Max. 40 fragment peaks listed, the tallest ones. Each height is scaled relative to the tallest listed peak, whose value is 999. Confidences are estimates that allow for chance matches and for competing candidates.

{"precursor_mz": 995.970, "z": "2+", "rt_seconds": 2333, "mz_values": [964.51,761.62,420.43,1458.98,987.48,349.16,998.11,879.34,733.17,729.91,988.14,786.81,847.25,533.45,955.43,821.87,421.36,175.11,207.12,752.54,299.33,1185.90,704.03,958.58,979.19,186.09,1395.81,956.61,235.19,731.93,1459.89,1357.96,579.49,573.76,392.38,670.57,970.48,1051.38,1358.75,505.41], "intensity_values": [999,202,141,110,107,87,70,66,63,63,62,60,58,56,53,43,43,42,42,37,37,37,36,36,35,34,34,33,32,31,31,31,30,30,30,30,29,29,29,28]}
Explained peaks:
- 175.11: y1+ +R
- 579.49: y4+ +KM[+15.9949]E
- 1185.90: y8+
- 1357.96: y10+ +GD
- 1458.98: y11+ +T
- 786.81: y12++ +I
- 879.34: y14++ +NA
- 235.19: b2+ +AY
- 349.16: b3+ +N
- 420.43: b4+ +A
- 533.45: b5+ +I
- 1395.81: b12-NH3+
- 207.12: a2+
- 392.38: a4+
- 505.41: a5+
- 421.36: b4+ iso1
- 1459.89: y11+ iso1
Proposed sequence: AYNAITGDYKWEKM[+15.9949]ER
Posterior probability: 0.99
Modified residues: oxidation on M14 | Chemical formula: C88H131N23O28S | Monoisotopic mass: 1989.9255 Da | Measured neutral mass: 1989.925 Da | Order taken from the database: A1-Y2, G7-D8, Y9-E12, K13-E15

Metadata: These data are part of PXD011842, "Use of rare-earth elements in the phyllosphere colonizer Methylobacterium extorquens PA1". The analysed material came from Methylorubrum extorquens PA1. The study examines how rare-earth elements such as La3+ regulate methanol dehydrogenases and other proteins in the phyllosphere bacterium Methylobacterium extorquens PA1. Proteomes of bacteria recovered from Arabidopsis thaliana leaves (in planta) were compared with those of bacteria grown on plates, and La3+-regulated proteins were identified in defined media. Sample details: strain: PA1; material: bacterial cells. Digestion of the proteins employed trypsin. MS instrument: Orbitrap Fusion | fragmentation: HCD. Fragments were measured at unit resolution, so match them within 0.5 m/z.